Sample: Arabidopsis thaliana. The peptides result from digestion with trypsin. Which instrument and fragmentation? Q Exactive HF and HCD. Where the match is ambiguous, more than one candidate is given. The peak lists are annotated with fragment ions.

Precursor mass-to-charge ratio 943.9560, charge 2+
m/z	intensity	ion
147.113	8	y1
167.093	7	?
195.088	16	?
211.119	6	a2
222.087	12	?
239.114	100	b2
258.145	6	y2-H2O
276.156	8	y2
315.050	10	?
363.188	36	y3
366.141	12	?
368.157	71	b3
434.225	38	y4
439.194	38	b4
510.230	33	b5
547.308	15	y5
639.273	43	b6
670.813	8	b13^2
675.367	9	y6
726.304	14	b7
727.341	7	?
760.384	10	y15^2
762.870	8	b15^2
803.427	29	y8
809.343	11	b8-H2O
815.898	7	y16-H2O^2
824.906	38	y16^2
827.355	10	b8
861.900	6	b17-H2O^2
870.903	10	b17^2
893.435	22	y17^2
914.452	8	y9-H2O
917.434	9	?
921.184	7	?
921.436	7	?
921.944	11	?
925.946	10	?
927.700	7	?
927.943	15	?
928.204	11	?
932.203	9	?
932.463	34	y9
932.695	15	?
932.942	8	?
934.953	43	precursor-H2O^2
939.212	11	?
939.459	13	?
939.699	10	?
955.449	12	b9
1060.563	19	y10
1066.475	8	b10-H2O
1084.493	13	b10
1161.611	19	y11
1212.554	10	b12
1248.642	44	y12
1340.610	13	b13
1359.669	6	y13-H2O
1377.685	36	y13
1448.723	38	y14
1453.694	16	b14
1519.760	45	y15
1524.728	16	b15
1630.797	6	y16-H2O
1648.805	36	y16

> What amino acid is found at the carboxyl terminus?
Lysine, K.

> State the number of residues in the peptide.
Residue count: 18.

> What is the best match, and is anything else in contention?
THEAAESTKEGAQIASEK [0.99]

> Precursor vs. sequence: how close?
The calculated value is m/z 943.9582, and the resulting error is -2.3 ppm.